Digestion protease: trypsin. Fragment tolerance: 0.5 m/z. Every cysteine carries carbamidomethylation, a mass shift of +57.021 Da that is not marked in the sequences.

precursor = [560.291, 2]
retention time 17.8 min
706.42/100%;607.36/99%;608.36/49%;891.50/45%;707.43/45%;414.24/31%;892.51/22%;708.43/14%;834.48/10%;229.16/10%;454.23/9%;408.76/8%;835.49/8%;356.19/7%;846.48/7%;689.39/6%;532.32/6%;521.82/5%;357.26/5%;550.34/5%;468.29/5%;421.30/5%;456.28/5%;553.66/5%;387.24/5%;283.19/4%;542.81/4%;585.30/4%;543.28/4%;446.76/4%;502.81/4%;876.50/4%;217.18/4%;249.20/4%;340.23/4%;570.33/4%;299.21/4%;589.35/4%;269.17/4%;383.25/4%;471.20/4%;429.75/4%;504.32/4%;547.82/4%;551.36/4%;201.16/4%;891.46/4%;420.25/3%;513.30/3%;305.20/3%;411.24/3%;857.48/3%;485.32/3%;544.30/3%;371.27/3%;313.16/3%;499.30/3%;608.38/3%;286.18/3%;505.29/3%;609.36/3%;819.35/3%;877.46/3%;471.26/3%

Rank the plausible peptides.
DLGQVGEVFR
Assignment confidence: 99%

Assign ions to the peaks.
a2	201.16
b2	229.16
b3	286.18
y2-17	305.20
y7-18^2	408.76
b4	414.24
y3	421.30
a5	485.32
b5	513.30
y4-18	532.32
y4	550.34
b6	570.33
y5-18	589.35
y5	607.36
y5 isotope	608.36
y6-17	689.39
y6	706.42
y6 isotope	707.43
y7	834.48
y8	891.50
y8 isotope	892.51

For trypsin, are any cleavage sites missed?
None were missed.

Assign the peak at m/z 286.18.
The peak at m/z 286.18 is the ion b3, which here means the first 3 residues (DLG), charge 1+.

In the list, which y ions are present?
y3, y4, y5, y6, y7 and y8.

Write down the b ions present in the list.
b2, b3, b4, b5 and b6.